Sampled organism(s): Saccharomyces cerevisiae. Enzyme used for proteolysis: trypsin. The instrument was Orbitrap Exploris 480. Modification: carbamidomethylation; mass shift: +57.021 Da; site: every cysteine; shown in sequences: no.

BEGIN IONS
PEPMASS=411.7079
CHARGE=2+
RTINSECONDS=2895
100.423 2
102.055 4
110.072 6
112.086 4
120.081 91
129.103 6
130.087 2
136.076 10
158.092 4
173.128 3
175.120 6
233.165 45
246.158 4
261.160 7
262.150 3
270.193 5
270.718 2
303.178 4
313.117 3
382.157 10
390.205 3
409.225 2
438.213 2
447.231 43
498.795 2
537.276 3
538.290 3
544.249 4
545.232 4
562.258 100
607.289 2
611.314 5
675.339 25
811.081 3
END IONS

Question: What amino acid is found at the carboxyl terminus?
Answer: Arginine, symbol R.

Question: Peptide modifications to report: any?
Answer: Negative.

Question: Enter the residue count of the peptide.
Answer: It contains 8 residues.

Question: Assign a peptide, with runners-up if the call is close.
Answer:
  FLDGSAGR (secure, 99%)

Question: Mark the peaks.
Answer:
imm. R-NH3: 112.086
imm. F: 120.081
y1-NH3: 158.092
y1: 175.120
a2: 233.165
b2: 261.160
y3: 303.178
y4: 390.205
y5: 447.231
y6-H2O: 544.249
y6-NH3: 545.232
y6: 562.258
y7: 675.339